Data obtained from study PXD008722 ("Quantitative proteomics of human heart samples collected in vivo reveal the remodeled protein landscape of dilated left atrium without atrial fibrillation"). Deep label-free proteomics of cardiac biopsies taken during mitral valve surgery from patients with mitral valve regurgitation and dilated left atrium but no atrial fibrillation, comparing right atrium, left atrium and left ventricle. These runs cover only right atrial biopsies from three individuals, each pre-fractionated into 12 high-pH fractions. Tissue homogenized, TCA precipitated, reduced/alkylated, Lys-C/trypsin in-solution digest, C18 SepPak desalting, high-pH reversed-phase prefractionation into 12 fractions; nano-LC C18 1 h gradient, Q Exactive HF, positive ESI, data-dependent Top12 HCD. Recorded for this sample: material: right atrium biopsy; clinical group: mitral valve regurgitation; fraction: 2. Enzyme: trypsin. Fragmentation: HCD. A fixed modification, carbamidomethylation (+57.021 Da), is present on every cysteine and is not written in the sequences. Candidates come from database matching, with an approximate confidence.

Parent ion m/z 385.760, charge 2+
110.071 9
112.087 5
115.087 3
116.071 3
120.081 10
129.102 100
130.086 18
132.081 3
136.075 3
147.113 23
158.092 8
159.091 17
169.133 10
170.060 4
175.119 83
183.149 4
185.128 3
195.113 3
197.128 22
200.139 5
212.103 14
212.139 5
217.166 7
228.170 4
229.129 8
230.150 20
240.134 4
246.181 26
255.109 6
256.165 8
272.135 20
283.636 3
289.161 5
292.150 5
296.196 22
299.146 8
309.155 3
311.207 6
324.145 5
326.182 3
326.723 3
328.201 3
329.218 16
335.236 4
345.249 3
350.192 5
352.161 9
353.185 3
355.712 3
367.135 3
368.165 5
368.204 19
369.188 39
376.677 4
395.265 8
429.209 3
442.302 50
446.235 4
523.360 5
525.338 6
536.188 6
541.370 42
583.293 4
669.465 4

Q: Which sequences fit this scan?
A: TKVPVVK
Confidence: 99%
Other contenders: none in contention

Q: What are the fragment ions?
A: 129.10 is y1-H2O+ | 130.09 is y1-NH3+ | 147.11 is y1+ | 212.14 is b2-H2O+ | 228.17 is y2-H2O+ | 230.15 is b2+ | 246.18 is y2+ | 296.20 is VPV internal | 311.21 is b3-H2O+ | 326.72 is y6-NH3++ | 329.22 is b3+ | 335.24 is y6++ | 345.25 is y3+ | 395.27 is VPVV internal | 442.30 is y4+ | 525.34 is b5+ | 541.37 is y5+ | 669.47 is y6+